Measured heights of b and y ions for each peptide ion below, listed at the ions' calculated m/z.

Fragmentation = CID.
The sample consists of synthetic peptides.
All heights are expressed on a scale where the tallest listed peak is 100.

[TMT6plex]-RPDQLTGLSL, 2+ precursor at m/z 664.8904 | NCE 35
599.343 [100.0] b9 2+
598.351 [81.0] b3
555.827 [49.0] b8 2+
499.285 [25.0] b7 2+
731.430 [16.0] y7
386.271 [10.0] b1
470.774 [10.0] b6 2+
490.287 [10.0] y5
997.563 [9.0] b7
1110.647 [9.0] b8
839.494 [6.0] b5
726.410 [5.0] b4
219.134 [4.0] y2
940.541 [4.0] b6
943.509 [4.0] y9
420.250 [3.0] b5 2+
603.371 [1.0] y6
1197.679 [1.0] b9

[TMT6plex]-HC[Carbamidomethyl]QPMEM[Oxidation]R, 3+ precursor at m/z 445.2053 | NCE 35
328.163 [100.0] b3 2+
679.290 [66.3] y5
340.149 [44.9] y5 2+
367.229 [37.7] b1
655.318 [27.5] b3
484.193 [17.3] y7 2+
527.260 [15.3] b2
376.689 [11.2] b4 2+
506.731 [11.2] b6 2+
322.154 [9.2] y2
264.134 [7.1] b2 2+
582.237 [7.1] y4
580.248 [6.1] b7 2+
175.119 [5.1] y1
404.178 [5.1] y6 2+
451.197 [5.1] y3
184.118 [2.0] b1 2+

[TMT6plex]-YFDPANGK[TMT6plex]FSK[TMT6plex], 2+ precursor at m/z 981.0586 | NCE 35
655.329 [100.0] b3
653.898 [94.0] y8 2+
1306.788 [44.0] y8
1024.656 [21.0] y5
393.234 [6.0] b1
512.831 [6.0] y5 2+
540.302 [5.0] b2
610.376 [4.0] y3
376.276 [3.0] y1
784.945 [3.0] y10 2+
937.462 [3.0] b6
463.308 [2.0] y2
711.411 [2.0] y9 2+
823.419 [2.0] b5
967.634 [2.0] y4
1138.698 [2.0] y6
1421.815 [2.0] y9
605.371 [1.0] y7 2+
676.374 [1.0] b8 2+
1568.884 [1.0] y10